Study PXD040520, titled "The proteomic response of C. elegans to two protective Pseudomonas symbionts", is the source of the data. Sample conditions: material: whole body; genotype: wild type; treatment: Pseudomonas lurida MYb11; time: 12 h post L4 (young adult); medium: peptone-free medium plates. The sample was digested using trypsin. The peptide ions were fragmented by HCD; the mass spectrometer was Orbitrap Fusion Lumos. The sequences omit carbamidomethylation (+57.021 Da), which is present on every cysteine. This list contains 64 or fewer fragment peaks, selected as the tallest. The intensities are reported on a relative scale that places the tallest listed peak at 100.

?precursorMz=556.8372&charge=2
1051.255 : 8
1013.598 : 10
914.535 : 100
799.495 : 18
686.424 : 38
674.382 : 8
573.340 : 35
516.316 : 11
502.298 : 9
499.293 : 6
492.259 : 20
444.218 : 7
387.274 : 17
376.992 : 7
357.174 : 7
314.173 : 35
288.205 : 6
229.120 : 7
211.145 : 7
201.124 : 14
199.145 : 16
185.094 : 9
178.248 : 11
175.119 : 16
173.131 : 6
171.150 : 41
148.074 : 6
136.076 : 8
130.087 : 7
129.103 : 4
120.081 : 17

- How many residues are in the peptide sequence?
  It has 10 residues.

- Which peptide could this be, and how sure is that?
  VVDILADVLR
Confidence: very strong

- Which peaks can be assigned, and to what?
  171.150,a2
175.119,y1
199.145,b2
201.124,int DI-CO
229.120,int DI
288.205,y2
314.173,b3
387.274,y3
502.298,y4
573.340,y5
686.424,y6
799.495,y7
914.535,y8
1013.598,y9